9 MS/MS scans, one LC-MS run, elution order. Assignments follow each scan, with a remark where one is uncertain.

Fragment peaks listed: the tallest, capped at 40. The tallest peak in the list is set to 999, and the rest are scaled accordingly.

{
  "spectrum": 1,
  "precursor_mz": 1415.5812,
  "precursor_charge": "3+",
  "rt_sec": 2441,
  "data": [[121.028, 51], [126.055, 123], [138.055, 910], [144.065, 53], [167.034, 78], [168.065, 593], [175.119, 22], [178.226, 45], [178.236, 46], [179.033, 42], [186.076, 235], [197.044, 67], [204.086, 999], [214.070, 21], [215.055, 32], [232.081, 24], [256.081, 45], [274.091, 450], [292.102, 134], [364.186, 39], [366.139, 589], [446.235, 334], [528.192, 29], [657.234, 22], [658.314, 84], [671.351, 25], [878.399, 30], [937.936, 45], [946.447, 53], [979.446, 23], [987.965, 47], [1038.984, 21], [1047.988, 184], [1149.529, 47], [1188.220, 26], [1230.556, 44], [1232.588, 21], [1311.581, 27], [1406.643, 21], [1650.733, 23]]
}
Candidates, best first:
- TVYVHANQTGYPDPSSR with an N-glycan of about 2353 Da, composition not settled [0.90]
Fragment matches: HexNAc oxonium 204.09 | HexNAc fragment oxonium 138.06 | HexNAc-2H2O oxonium 168.07 | HexHexNAc oxonium 366.14 | y4 446.24 | HexNAc-H2O oxonium 186.08 | Y1^2+ 1047.99 | y6 658.31 | Y0^2+ 946.45 | HexNAc fragment oxonium 144.07 | Y2^2+ 1149.53 | Y3^2+ 1230.56 | b3 364.19 | y8 878.40 | Hex2HexNAc oxonium 528.19 | Y4^2+ 1311.58 | b6 671.35 | y9 979.45 | y1 175.12

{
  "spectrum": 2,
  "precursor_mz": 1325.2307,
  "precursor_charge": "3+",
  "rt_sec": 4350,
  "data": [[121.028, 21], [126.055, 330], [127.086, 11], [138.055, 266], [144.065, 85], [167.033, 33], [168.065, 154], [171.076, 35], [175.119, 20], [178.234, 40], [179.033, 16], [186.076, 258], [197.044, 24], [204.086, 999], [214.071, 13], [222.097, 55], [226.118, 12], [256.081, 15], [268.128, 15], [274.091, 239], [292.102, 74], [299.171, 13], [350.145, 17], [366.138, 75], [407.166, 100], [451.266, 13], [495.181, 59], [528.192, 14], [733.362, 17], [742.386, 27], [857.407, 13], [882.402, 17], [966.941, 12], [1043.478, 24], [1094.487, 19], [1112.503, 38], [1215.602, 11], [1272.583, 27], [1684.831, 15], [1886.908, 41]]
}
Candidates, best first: no reliable match

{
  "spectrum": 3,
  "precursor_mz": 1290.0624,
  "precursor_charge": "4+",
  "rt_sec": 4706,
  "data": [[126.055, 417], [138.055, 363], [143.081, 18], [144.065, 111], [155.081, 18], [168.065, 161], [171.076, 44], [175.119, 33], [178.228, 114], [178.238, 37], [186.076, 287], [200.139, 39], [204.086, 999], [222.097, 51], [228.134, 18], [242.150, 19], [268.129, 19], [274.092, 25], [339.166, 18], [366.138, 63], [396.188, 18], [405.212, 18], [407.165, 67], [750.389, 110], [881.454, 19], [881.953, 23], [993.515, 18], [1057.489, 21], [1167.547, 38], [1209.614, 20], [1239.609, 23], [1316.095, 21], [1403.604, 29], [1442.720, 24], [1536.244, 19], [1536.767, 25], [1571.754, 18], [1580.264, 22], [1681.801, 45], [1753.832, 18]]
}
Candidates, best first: no confident match

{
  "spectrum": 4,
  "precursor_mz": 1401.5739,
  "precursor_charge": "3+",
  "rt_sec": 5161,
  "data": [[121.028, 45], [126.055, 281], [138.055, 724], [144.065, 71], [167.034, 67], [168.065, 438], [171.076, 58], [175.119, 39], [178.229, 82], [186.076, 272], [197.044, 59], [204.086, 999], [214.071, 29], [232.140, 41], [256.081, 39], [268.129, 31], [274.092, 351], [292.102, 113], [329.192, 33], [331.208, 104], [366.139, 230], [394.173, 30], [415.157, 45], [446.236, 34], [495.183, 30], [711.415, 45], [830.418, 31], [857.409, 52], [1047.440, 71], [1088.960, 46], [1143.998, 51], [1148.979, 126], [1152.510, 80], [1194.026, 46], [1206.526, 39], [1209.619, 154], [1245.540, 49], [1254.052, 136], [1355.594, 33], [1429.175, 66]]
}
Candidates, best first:
- LPHDC(cam)FQNATNSFYYDVGR plus an N-glycan near 1899 Da; its composition is open [0.90]
Fragment matches: HexNAc oxonium 204.09 | HexNAc fragment oxonium 138.06 | HexNAc-2H2O oxonium 168.07 | HexNAc-H2O oxonium 186.08 | HexHexNAc oxonium 366.14 | Y1^2+ 1254.05 | y3 331.21 | Y0^2+ 1152.51 | y17^2+ 1047.44 | HexNAc fragment oxonium 144.07 | y2 232.14 | y1 175.12 | y4 446.24 | Y2^2+ 1355.59

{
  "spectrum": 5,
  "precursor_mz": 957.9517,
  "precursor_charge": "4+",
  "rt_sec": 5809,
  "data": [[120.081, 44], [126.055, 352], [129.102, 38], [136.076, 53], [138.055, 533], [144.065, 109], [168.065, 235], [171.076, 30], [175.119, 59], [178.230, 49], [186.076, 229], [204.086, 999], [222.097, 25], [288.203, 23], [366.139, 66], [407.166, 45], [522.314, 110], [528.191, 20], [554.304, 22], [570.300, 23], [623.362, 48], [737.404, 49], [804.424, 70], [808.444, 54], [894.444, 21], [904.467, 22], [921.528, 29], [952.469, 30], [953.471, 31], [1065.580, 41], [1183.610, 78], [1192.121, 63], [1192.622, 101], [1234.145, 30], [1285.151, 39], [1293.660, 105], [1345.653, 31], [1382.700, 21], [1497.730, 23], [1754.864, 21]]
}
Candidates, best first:
- LGLSFNSISAVDNGSLANTPHLR with an N-glycan of about 1445 Da, composition not settled, taking the precursor as the M+1 isotope peak [0.90]
Fragment matches: HexNAc oxonium 204.09 | HexNAc fragment oxonium 138.06 | HexNAc-2H2O oxonium 168.07 | HexNAc-H2O oxonium 186.08 | y4 522.31 | HexNAc fragment oxonium 144.07 | Y1^2+ 1293.66 | Y0^2+ iso1 1192.62 | HexHexNAc oxonium 366.14 | Y0^2+ 1192.12 | y1 175.12 | y7 808.44 | y6 737.40 | y5 623.36 | imm(F) 120.08 | y10 1065.58 | y8 921.53 | y2 288.20 | Hex2HexNAc oxonium 528.19

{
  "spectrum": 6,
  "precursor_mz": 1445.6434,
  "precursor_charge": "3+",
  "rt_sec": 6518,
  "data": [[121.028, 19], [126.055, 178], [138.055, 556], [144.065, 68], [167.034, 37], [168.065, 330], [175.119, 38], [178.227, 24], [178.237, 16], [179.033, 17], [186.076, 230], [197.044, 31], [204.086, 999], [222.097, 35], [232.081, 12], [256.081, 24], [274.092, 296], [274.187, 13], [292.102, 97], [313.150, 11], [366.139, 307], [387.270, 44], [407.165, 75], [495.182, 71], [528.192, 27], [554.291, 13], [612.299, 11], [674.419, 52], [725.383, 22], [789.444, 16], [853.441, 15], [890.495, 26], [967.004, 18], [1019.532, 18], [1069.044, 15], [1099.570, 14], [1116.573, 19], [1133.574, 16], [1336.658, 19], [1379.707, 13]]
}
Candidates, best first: no peptide assigned

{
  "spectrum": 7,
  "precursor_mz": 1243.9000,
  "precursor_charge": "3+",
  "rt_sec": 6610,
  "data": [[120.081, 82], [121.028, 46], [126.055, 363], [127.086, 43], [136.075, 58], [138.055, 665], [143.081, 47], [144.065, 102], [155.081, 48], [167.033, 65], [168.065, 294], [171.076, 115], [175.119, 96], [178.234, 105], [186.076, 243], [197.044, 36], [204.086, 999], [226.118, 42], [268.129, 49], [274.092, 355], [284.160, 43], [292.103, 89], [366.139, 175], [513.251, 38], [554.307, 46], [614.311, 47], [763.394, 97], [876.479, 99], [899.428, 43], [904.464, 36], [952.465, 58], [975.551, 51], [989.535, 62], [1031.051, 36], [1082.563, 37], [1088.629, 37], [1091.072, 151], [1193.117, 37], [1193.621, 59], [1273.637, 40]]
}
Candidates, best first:
- NSFN(HexNAc4Hex4NeuAc1)ISNLLVLHLSHNR [0.90]
Mods: an N-glycan of composition HexNAc4Hex4NeuAc1 on N4 | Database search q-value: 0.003 | Protein: Prolargin (PRELP, P51888)
Fragment matches: HexNAc oxonium 204.09 | HexNAc fragment oxonium 138.06 | NeuAc-H2O oxonium 274.09 | HexNAc-2H2O oxonium 168.07 | HexNAc-H2O oxonium 186.08 | HexHexNAc oxonium 366.14 | Y1^2+ 1091.07 | HexNAc fragment oxonium 144.07 | y7 876.48 | y6 763.39 | y1 175.12 | NeuAc oxonium 292.10 | imm(F) 120.08 | Y0^2+ 989.54 | y8 975.55 | Y3^2+ 1273.64 | y4 513.25 | y9 1088.63

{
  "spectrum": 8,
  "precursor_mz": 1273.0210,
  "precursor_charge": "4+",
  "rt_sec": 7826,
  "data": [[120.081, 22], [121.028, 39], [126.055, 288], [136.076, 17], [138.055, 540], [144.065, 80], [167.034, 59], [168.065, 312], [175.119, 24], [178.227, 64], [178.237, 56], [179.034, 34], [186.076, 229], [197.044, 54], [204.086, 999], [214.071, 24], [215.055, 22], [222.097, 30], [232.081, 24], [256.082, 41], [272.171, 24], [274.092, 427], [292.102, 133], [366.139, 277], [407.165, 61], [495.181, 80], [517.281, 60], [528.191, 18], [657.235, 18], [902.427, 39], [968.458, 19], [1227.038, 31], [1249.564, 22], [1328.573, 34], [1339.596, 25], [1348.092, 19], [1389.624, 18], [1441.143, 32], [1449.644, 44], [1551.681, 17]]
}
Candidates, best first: unidentified

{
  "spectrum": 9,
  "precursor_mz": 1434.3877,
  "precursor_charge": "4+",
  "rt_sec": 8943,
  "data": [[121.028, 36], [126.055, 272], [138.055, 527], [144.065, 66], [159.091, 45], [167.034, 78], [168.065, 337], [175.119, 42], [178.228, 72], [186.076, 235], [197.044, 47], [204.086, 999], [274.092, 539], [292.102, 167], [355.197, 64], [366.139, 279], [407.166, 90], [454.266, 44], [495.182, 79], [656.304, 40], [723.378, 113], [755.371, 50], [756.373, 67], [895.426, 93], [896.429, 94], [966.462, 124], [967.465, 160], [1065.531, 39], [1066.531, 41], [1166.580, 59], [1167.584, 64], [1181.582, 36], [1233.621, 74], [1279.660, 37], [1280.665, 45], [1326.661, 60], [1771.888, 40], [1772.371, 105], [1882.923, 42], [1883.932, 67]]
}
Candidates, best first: no reliable match

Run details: Species: Homo sapiens. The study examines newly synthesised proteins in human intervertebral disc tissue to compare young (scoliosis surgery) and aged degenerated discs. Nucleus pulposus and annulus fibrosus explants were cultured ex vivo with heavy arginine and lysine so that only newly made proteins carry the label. Experimental condition: material: annulus fibrosus; treatment: ex vivo explant culture with heavy arginine and lysine in hypoxia (1% oxygen); time: 7 days; medium: arginine- and lysine-free alpha-MEM with 10% dialysed FBS, Arg6 and Lys4. enzyme=trypsin. Data were collected with HCD fragmentation on Orbitrap Fusion Lumos.